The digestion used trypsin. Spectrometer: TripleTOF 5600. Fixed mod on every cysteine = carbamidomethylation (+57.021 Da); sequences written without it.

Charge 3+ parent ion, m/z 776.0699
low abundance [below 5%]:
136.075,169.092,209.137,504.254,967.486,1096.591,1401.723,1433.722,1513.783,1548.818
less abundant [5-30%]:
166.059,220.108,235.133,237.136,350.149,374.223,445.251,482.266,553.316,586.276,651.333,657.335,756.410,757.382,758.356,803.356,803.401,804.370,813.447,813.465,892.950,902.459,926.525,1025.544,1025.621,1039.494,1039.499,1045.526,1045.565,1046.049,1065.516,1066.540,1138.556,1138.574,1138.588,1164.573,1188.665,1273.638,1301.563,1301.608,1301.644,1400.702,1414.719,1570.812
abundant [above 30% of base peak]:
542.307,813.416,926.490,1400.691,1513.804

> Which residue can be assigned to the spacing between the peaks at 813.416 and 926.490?
The interval measures 113.074 and matches leucine or isoleucine (L/I), residue mass 113.084.

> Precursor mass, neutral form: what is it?
M = (m/z − 1.00728) × 3 = 2325.188 Da.

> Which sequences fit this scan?
VHPDHPGLGEVYVLGVDPAAQR
Confidence in the match: 0.99
Other candidates: none in contention

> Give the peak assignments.
y4 = 445.251; y5 = 542.307; y6 = 657.335; y7 = 756.410; y8 = 813.416; y9 = 926.490; y20++ = 1045.526; b2 = 237.136; b5 = 586.276; b10 = 1039.494; b11 = 1138.556; b12 = 1301.644; b13 = 1400.691; b14 = 1513.783; b14++ = 757.382; b15 = 1570.812; b17++ = 892.950; y16-H2O++ = 813.447; a2 = 209.137; a12 = 1273.638; imm. Y = 136.075

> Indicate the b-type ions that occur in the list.
b2, b5, b10, b11, b12, b13, b14, b15 and b17.

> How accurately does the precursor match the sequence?
The error is +0.6 ppm, given a calculated m/z of 776.0695.